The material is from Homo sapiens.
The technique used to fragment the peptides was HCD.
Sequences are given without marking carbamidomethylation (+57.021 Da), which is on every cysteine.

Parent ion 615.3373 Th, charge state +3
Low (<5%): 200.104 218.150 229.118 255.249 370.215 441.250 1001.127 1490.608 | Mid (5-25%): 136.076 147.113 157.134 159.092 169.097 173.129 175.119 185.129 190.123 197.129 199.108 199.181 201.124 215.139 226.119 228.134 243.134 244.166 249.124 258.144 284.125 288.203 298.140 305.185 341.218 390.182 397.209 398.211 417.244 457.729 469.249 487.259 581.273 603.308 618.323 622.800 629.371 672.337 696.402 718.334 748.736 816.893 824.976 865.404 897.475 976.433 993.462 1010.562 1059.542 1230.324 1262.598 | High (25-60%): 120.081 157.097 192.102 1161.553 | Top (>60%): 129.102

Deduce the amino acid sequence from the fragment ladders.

The precursor appears at m/z 615.3373 with charge 3+; its neutral mass is 1842.990 Da.

y series, read from the C-terminus, starting from water plus a proton (19.018):
y1 175.119: +156.101 = R
y2 288.203: +113.084 = L/I
y3 417.244: +129.041 = E
y? 603.308: +186.064 = maybe W, or A + D, or E + G; order not shown
y? 718.334: +115.026 = D
y? 865.404: +147.070 = F
y? 993.462: +128.058 = Q
y? 1161.553: +168.091 = maybe A + P; order not shown
y? 1262.598: +101.045 = T
From the last y ion to the whole peptide (MH+): 581.40 = an unassigned stretch

b series from the N-terminal end, starting value H+ (1.007):
b? 157.097: +156.090 = maybe R, or G + V; order not shown
b? 228.134: +71.037 = A
b? 341.218: +113.084 = L/I

From b 341.218, y 1262.598 and the neutral mass: 241.19 = maybe K + L/I; order not shown

Sequence with mass gaps: [156.090 Da]AL[241.19 Da]T[168.091 Da]QFD[186.064 Da]ELR. L = Leu or Ile.

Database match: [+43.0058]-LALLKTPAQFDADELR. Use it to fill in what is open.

156.090 Da is [+43.0058]-L, whose residues add up to 156.090.
241.19 Da is LK, whose residues add up to 241.179.
168.091 Da is PA, whose residues add up to 168.090.
186.064 Da is AD, whose residues add up to 186.064.
Its calculated mass is 1842.984 Da, and the precursor gives 1842.990.

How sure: 99%
Matched peaks: 129.102: a1, 1161.553: y10, 120.081: imm F, 157.097: b1, 175.119: y1, 865.404: y7, 718.334: y6, 228.134: b2, 603.308: y5, 417.244: y3, 288.203: y2, 185.129: AL internal, 341.218: b3, 1262.598: y11, 976.433: y8-17, 157.134: AL-28 internal, 199.108: TP internal, 993.462: y8, 169.097: PA internal, 622.800: y11-18^2+, 243.134: EL internal, 215.139: EL-28 internal, 200.104: AQ internal